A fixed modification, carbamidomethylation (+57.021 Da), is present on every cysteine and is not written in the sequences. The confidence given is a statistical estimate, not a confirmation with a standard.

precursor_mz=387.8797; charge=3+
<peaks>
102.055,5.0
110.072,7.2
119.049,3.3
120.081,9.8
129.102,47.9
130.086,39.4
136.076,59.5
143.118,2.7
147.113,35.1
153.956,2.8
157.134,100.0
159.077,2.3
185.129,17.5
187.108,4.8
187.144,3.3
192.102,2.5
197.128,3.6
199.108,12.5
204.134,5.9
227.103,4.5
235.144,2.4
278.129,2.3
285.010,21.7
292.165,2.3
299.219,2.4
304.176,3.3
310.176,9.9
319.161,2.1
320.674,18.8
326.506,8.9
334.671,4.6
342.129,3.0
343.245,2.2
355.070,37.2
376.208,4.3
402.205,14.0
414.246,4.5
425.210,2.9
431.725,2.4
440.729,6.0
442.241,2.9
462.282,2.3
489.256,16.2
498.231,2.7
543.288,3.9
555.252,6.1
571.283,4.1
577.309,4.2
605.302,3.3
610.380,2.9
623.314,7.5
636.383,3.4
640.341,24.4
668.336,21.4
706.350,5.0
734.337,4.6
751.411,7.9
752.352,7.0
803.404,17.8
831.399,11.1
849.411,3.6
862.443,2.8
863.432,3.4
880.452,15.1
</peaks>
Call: ALPEDRGLYK [high]
PTMs: none
Calculated monoisotopic mass: 1160.6190 Da
Precursor error: -1.5 ppm
Explained intensity: 62%
Bond coverage: 6 of 9
Source protein: Myosin light chain kinase, smooth muscle (Mylk, Q6PDN3)
Protein positions: 1182-1191
Observed mass: 1160.617 Da
Matched peaks: 102.055 E immonium; 129.102 y1-H2O; 130.086 y1-NH3; 136.076 Y immonium; 147.113 y1; 157.134 a2; 185.129 b2; 199.108 internal PE-CO; 227.103 internal PE; 292.165 y2-H2O; 310.176 y2; 326.506 y8^3; 342.129 internal PED; 376.208 y6^2; 431.725 y7-H2O^2; 440.729 y7^2; 442.241 internal DRGL; 489.256 y8^2; 498.231 internal PEDR; 555.252 internal PEDRG; 636.383 y5; 668.336 internal PEDRGL; 751.411 y6; 862.443 y7-H2O; 863.432 y7-NH3; 880.452 y7

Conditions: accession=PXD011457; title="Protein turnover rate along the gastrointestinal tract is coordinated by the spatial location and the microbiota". Source organism: Mus musculus. The sample: fraction: SAX fraction pH 11. Digestion of the proteins employed trypsin. Acquired with HCD fragmentation.